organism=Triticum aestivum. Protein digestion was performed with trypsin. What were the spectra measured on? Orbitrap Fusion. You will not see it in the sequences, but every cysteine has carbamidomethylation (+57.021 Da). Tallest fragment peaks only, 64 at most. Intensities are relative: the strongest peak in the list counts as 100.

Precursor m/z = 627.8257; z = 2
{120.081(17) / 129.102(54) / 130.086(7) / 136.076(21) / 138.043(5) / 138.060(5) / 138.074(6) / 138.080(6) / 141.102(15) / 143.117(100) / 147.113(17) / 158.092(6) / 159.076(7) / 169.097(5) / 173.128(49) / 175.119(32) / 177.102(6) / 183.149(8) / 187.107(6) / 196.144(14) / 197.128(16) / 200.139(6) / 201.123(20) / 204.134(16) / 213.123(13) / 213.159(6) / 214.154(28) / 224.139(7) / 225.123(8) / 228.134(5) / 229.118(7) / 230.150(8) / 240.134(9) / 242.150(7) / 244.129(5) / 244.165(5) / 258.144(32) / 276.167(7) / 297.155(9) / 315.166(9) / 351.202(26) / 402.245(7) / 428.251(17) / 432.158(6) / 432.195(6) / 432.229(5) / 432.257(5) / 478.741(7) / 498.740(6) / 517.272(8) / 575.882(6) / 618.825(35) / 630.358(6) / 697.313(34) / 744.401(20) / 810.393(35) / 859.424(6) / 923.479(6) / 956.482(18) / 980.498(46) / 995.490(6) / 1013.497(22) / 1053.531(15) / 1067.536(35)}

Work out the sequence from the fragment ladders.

The precursor at m/z 627.8257 with charge 2+ has a neutral mass of 1253.637 Da.

Start at 19.018 (water plus a proton) and follow the y series from the C-terminus:
y1 175.119: +156.101 = R
y3 402.245: +227.126 = possibly A + R, or L/I + N, or Q + V (order not shown)
y4 517.272: +115.027 = D
y5 630.358: +113.086 = L/I
y6 744.401: +114.043 = N
y7 859.424: +115.023 = D
y8 956.482: +97.058 = P
y9 1013.497: +57.015 = G
End of the y ladder to MH+: 241.15 = possibly L/I + Q (order not shown)

Reading, N- to C-terminus: [gap 241.15]GPDNLD[gap 227.126]R (unresolved stretches are given as masses). Read L as L or I.

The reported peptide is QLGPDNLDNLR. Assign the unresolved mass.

QL weighs 241.143, for the gap of 241.15.
NL weighs 227.127, for the gap of 227.126.
The peptide's calculated mass is 1253.636 Da.

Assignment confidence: confident, 99%
Assignments:
  175.119 y1
  402.245 y3
  517.272 y4
  630.358 y5
  744.401 y6
  859.424 y7
  956.482 y8
  478.741 y8 2+
  1013.497 y9
  242.150 b2
  158.092 y1-NH3
  995.490 y9-H2O
  498.740 y9-NH3 2+
  224.139 b2-H2O
  225.123 b2-NH3
  214.154 a2
  618.825 p-H2O 2+